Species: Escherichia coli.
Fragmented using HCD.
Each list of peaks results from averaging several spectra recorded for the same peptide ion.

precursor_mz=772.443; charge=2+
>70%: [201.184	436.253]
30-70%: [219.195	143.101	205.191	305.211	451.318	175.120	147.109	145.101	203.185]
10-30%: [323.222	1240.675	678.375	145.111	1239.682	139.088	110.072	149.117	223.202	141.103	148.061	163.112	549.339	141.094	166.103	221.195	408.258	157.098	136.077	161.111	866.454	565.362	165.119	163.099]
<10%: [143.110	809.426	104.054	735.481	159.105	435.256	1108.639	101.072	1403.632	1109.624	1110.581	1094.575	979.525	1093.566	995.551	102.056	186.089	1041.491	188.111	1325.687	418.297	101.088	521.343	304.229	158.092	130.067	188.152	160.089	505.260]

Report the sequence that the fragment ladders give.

The precursor m/z of 772.443 at charge 2+ translates to a neutral mass of 1542.871 Da.

y series, C-terminal residue first, counted from water plus a proton (19.018):
y1 451.318: +432.300 = K(+304.21)
y2 565.362: +114.044 = N
y4 735.481: +170.119 = a mass that would fit A + V, or G + L/I
y6 995.551: +260.070 = a mass that would fit E + M
y7 1108.639: +113.088 = L/I
From the last y ion to the intact peptide (MH+): 435.24 = M with the terminal +304.21

The b-ion series, read from the N-terminus, with a start of 1.007 (one proton):
b1 436.253: +435.246 = M with the terminal +304.21
b2 549.339: +113.086 = L/I
b3 678.375: +129.036 = E
b4 809.426: +131.051 = M
b5 866.454: +57.028 = G
b6 979.525: +113.071 = L/I
b7 1093.566: +114.041 = N
Going from the last b ion to the whole peptide (MH+ minus water): 432.30 = K(+304.21)

The spectrum is assigned to [iTRAQ8plex]-MLEMGLNK[iTRAQ8plex], calculated mass 1542.872 Da. These steps cannot tell L from I.

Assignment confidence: confident, 99%
Identified fragments:
ion	m/z
imm. E	102.056
imm. M	104.054
tag ion	305.211
a_1	408.258
b_1	436.253
y_1	451.318
a_2	521.343
b_2	549.339
y_2	565.362
b_3	678.375
y_4	735.481
b_4	809.426
b_5	866.454
b_6	979.525
y_6	995.551
b_7	1093.566
b_7+i	1094.575
y_7	1108.639
y_7+i	1109.624